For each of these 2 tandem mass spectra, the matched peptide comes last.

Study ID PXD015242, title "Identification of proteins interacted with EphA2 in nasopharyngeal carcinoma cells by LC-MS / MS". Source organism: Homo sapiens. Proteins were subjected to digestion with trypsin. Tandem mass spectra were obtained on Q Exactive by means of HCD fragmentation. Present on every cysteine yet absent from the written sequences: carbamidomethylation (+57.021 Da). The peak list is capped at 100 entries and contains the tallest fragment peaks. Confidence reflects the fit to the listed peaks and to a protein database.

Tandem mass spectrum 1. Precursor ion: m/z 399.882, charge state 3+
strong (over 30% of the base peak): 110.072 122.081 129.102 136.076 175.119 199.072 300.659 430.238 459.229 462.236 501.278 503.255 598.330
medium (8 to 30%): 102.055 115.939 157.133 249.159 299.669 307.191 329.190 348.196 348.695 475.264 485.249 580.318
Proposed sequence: GGPPPPPPPATGR
Conf.: 90%
Competing matches: none
Peak labels: 175.12: y_1; 501.28: y_5; 598.33: y_6; 299.67: y_6^2; 348.20: y_7^2; 503.26: b_6; 580.32: y_6-H2O; 485.25: b_6-H2O; 475.26: a_6

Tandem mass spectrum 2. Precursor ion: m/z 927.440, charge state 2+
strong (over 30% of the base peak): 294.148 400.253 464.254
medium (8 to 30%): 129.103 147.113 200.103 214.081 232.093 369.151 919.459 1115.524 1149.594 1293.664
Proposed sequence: SSGAGGGSGSGGSGSGGLIGLM[+15.9949]K
Conf.: 90%
Competing matches: none
Peak labels: 147.11: y_1; 294.15: y_2; 464.25: y_4; 1149.59: y_13; 232.09: b_3; 129.10: y_1-H2O; 400.25: y_4-CH4SO; 214.08: b_3-H2O